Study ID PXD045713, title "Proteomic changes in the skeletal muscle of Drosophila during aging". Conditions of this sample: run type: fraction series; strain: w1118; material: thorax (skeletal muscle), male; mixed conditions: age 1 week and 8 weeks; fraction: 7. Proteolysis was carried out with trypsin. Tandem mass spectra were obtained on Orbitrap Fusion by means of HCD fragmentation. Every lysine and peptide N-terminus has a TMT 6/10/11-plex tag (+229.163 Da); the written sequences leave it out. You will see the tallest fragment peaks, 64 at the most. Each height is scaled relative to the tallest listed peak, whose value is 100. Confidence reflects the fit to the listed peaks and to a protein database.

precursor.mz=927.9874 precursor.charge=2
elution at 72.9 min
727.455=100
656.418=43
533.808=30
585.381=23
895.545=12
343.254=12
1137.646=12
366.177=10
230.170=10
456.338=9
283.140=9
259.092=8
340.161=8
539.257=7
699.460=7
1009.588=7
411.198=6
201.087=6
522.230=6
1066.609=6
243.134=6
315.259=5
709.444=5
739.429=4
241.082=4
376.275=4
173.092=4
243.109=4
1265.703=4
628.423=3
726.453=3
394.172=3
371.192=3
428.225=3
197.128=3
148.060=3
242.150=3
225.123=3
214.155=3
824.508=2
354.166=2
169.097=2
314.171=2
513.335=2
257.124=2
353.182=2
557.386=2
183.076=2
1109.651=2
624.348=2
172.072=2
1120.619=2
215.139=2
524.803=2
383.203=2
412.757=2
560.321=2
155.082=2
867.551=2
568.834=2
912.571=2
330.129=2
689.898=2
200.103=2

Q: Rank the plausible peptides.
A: IIEAAPANGAQLEAEE
Est. probability: 99%

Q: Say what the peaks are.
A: {"148.060": "y1", "169.097": "internal AP", "172.072": "internal NG", "173.092": "internal EA-CO", "183.076": "internal EA-H2O", "200.103": "internal AQ", "201.087": "internal EA", "214.155": "internal QL-CO", "215.139": "internal IE-CO", "225.123": "internal IE-H2O", "230.170": "whole tag", "242.150": "internal QL", "243.109": "internal ANG", "243.134": "internal IE", "257.124": "internal GAQ", "259.092": "y2-H2O", "283.140": "internal PAN", "314.171": "internal IEA", "315.259": "a1", "330.129": "y3-H2O", "340.161": "internal PANG", "343.254": "b1", "353.182": "internal QLE-H2O", "371.192": "internal QLE", "411.198": "internal PANGA", "456.338": "b2", "539.257": "internal PANGAQ", "557.386": "a3", "585.381": "b3", "628.423": "a4", "656.418": "b4", "699.460": "a5", "709.444": "b5-H2O", "727.455": "b5", "824.508": "b6", "867.551": "a7", "895.545": "b7", "1009.588": "b8", "1066.609": "b9", "1109.651": "a10", "1120.619": "b10-NH3", "1137.646": "b10", "1265.703": "b11"}

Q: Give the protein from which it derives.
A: LD13611p (anon-EST:Posey113, Q9W4R9), residues 421 to 436.

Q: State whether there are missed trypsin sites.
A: None present.

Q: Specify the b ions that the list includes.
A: b1, b2, b3, b4, b5, b6, b7, b8, b9, b10 and b11.

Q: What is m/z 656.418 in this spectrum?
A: The annotation at m/z 656.418 is b4, which stands for the first 4 residues (IIEA), charge 1+.